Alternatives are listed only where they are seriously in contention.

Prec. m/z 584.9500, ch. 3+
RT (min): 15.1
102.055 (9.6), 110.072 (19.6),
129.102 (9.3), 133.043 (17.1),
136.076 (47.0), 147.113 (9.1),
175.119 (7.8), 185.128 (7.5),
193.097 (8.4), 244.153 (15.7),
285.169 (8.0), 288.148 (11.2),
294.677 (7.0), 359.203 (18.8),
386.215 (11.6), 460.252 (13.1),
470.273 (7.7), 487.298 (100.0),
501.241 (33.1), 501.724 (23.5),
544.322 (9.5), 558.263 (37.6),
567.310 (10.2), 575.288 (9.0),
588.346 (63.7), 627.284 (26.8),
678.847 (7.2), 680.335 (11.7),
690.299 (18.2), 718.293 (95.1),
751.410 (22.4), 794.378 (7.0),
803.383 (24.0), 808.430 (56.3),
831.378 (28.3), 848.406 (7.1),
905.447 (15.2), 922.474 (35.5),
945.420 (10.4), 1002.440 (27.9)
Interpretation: RQTN(deam)GC(cam)LNGYTPSRK (90%)
Molecular formula: C71H117N25O25S
Mass error: -5.2 ppm
Matched intensity: 80%
Source protein: Uridine-cytidine kinase 2 (UCK2, Q9BZX2)
Protein's organism: Homo sapiens
Residues the ladder does not order: R1-Q2, P12-R14
Explained peaks:
147.113	y1
487.298	y4
244.153	y4 2+
588.346	y5
294.677	y5 2+
751.410	y6
808.430	y7
922.474	y8
285.169	b2
386.215	b3
501.241	b4
558.263	b5
718.293	b6
831.378	b7
945.420	b8
1002.440	b9
501.724	b9 2+
129.102	y1-H2O
470.273	y4-NH3
905.447	y8-NH3
690.299	a6
803.383	a7
133.043	C(cam) immonium
136.076	Y immonium

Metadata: The sample is from Homo sapiens. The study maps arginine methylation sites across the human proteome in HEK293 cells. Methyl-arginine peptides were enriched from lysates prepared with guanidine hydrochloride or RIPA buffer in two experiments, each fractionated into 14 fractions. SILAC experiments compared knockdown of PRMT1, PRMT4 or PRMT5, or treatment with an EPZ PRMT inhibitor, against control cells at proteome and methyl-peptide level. Sample conditions: strain: HEK293; material: cells; extract: total proteome; method: SILAC labelling; fraction: 04. The protease here was trypsin. Spectra were acquired by HCD fragmentation.